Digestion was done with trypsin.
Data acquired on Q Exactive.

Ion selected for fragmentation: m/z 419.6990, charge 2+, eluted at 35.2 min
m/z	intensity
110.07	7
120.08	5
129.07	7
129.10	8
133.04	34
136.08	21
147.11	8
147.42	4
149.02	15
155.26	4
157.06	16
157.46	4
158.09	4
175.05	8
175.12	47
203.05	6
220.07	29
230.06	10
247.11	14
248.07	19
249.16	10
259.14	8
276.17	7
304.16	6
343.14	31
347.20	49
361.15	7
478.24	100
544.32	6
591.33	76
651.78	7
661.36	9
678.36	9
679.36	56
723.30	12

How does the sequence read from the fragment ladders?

Precursor at m/z 419.6990 and 2+, hence neutral mass 837.383 Da.

y ladder, starting at 19.018 for water plus a proton, read from the C-terminus:
y1 175.12: +156.10 = R
y2 276.17: +101.05 = T
y3 347.20: +71.03 = A
y4 478.24: +131.04 = M
y5 591.33: +113.09 = L/I
y6 678.36: +87.03 = S
Last y ion to MH+: 160.03 = C(+57.02)

We read the b series from the N-terminus, starting from a proton (1.007):
b2 248.07: +247.06 = perhaps C(+57.02) + S (order unknown)
b3 361.15: +113.08 = L/I

Match = C(+57.02)SLMATR, mass (calc.) = 837.384 Da. The mass differences alone cannot distinguish L from I.

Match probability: 0.99
Ion assignments:
a1	133.04
y1-NH3	158.09
y1	175.12
a2	220.07
b2-H2O	230.06
b2	248.07
y2-NH3	259.14
y2	276.17
b3-H2O	343.14
y3	347.20
b3	361.15
y4	478.24
y5	591.33
y6	678.36